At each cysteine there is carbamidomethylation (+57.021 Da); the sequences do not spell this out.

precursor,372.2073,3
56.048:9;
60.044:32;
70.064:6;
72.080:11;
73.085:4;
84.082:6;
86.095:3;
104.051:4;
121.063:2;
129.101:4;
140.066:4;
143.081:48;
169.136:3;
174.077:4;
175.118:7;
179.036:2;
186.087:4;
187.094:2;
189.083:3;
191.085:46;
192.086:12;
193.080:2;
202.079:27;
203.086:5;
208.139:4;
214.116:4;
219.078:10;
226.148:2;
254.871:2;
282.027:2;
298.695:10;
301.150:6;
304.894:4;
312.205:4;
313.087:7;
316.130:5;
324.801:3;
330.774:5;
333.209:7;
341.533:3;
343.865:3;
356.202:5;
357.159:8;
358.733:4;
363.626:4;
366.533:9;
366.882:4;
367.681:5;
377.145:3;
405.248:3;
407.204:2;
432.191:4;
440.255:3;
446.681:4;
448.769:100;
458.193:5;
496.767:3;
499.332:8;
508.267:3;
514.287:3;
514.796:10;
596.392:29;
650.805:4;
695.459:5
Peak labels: 175.118 is y1, 499.332 is y4, 596.392 is y5, 298.695 is y5++, 695.459 is y6, 405.248 is y7++, 448.769 is y8++, 514.287 is y9++, 219.078 is b2, 440.255 is y8-NH3++, 60.044 is a1, 191.085 is a2, 366.533 is precursor-NH3+++, 202.079 is int SN, 214.116 is int NV, 301.150 is int SNV, 432.191 is int MSNV, 70.064 is imm P, 72.080 is imm V, 84.082 is imm K-NH3, 104.051 is imm M
Candidate peptides:
#1 SMSNVPKPVR 99%
PTMs: none; Calculated monoisotopic mass: 1113.5965 Da; Error: +3.2 ppm; Matched intensity: 59%; Bond coverage: 7 of 9; Source protein: ABC transporter substrate-binding protein (dppA, I3R0P6); Protein positions: 353-362; Species: Haloferax mediterranei; Measured neutral mass: 1113.600 Da; Peptide ends: one end was not made by the enzyme; Residues whose order the peaks leave open: K7-V9

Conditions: Sample source (organism): Haloferax mediterranei ATCC 33500. Sample details: strain: R-4 (ATCC 33500); material: membrane fraction (detergent micelles); genotype: wild type; treatment: anaerobic with 50 mM nitrate (denitrifying); time: 6 days anaerobic incubation; medium: 20% salt water with 0.5% yeast extract; extract: Triton X-100 solubilised membrane proteins; method: reversed-phase peptide LC, positive ESI QTOF, Auto MS/MS. Digested with trypsin. The fragments were produced by CID.